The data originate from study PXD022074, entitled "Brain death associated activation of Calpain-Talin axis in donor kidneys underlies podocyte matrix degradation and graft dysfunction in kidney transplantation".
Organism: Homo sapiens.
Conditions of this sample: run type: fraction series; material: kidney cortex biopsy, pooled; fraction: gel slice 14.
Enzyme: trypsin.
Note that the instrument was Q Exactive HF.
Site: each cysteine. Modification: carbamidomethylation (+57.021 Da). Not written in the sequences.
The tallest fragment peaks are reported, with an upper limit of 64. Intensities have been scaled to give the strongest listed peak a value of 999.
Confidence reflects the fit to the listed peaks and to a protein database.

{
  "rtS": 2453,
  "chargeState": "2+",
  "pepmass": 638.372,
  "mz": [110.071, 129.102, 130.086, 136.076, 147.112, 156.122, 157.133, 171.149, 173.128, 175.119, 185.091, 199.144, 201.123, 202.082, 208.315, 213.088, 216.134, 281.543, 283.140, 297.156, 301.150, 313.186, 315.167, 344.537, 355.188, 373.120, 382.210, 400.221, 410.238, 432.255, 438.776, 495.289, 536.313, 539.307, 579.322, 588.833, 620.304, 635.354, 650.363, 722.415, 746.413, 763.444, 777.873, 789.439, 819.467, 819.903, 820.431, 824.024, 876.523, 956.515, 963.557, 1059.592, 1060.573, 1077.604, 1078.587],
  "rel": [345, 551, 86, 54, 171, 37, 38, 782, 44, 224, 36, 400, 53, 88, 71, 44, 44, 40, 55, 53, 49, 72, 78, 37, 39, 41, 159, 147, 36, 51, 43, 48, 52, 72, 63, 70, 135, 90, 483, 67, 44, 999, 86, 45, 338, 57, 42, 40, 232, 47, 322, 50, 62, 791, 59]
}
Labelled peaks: y1 = 147.112, y3 = 432.255, y4 = 579.322, y5 = 650.363, y6 = 763.444, y7 = 876.523, y7++ = 438.776, y8 = 963.557, y9 = 1077.604, y9++ = 539.307, y10++ = 588.833, b2 = 199.144, b3 = 313.186, b4 = 400.221, y1-H2O = 129.102, y1-NH3 = 130.086, y6-NH3 = 746.413, y9-H2O = 1059.592, y9-NH3 = 1060.573, b4-H2O = 382.210, b5-H2O = 495.289, a2 = 171.149, internal SI-CO = 173.128, internal SI = 201.123, internal NS = 202.082, internal VNS-H2O = 283.140, internal NSI-H2O = 297.156, internal VNS = 301.150, internal NSI = 315.167
Matches:
* VVNSILAFREK (confidence 0.99)
Calculated mass: 1274.7347 Da
Matched intensity: 74%
Species: Homo sapiens
Measured neutral mass: 1274.729 Da
Stretches of unproven order: R9-E10